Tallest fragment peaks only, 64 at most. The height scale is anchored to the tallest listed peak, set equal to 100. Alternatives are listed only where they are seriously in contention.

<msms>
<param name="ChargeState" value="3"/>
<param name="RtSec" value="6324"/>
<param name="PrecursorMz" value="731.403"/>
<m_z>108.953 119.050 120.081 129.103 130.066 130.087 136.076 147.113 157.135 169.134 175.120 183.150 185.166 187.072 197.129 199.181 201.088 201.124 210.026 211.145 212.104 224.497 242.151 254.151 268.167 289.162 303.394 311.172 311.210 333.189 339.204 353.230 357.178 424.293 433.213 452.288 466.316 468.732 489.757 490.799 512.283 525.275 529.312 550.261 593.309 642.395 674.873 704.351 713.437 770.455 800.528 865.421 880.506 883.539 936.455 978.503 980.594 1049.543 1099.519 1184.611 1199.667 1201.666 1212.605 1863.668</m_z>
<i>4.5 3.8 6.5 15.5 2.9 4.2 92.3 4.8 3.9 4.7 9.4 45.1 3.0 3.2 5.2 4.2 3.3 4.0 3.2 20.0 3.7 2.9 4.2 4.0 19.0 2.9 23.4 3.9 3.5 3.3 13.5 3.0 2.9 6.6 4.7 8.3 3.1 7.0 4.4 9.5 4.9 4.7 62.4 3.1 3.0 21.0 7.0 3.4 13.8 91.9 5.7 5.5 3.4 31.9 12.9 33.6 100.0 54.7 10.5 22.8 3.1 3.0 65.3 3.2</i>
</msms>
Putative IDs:
#1 IPVRPNEGDAYPLGALPVGTR - 0.99
Modifications: none
Chemical formula: C98H158N28O29
Monoisotopic mass: 2191.1750 Da
Share of listed intensity explained: 80%
Cleavages seen: 12 of 20
Order not shown by the fragments: I1-P2, V3-R4, P5-D9, P17-V18, G19-T20
Peak annotations: y_1 (175.120) | y_3 (333.189) | y_5 (529.312) | y_6 (642.395) | y_7 (713.437) | y_8 (770.455) | y_9 (883.539) | y_10 (980.594) | y_10++ (490.799) | b_2 (211.145) | b_4 (466.316) | b_9 (978.503) | b_9++ (489.757) | b_10 (1049.543) | b_10++ (525.275) | b_11 (1212.605) | y_5-NH3 (512.283) | a_2 (183.150) | a_11 (1184.611) | internal PV-CO (169.134) | internal EG (187.072) | internal PV (197.129) | internal PN (212.104) | internal LGA (242.151) | internal PVG (254.151) | internal PLG (268.167) | internal PLGA (339.204) | internal PVR (353.230) | internal PLGAL (452.288) | imm Y (136.076)

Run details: In terms of species, the sample is from Drosophila melanogaster. The protease used was trypsin. The fragments were produced by HCD.